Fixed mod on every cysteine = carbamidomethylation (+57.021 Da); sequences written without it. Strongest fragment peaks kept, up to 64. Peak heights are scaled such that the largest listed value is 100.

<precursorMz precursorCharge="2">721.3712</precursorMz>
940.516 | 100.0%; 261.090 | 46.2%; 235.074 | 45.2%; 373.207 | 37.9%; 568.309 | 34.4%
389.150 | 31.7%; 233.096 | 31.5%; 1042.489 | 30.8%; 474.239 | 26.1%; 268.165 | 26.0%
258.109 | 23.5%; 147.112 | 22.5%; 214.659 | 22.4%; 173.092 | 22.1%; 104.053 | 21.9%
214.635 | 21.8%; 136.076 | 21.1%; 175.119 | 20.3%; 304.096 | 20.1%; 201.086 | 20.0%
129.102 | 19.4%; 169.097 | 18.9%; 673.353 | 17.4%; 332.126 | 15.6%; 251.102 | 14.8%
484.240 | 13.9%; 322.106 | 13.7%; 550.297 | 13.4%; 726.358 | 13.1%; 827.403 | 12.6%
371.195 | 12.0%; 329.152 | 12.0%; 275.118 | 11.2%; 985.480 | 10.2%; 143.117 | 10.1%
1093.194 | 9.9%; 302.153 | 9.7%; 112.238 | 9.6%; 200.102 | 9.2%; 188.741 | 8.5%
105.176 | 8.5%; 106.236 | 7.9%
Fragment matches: y(9) = 940.52; b(2) = 261.09; y(3) = 373.21; int(PAVTAQ) = 568.31; b(4) = 389.15; a(2) = 233.10; int(GIP) = 268.17; int(EAG) = 258.11; y(1) = 147.11; imm(M) = 104.05; y(1)-H2O = 129.10; y(6) = 673.35; b(3) = 332.13; y(4)-NH3 = 484.24
Sequence: MEAGIPAVTAQPEK (very high)
Chemical formula: C62H104N16O21S
Monoisotopic mass: 1440.7283 Da
Explained intensity: 49%
Backbone bonds with an ion: 7 of 13
Organism: Mus musculus
Neutral mass: 1440.728 Da
Order not fixed by the main ion series: M1-E2, P6-V8, T9-Q11, P12-E13

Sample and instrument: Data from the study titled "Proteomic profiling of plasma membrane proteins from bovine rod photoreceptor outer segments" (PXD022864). Species listed for the study: Bos taurus and Mus musculus. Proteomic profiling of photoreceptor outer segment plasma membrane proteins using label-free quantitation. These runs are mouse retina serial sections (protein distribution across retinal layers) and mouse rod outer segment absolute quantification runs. Sample conditions: material: retina serial section; section number: 5. Enzyme used for proteolysis: trypsin. Fragmentation: HCD; instrument: Q Exactive HF.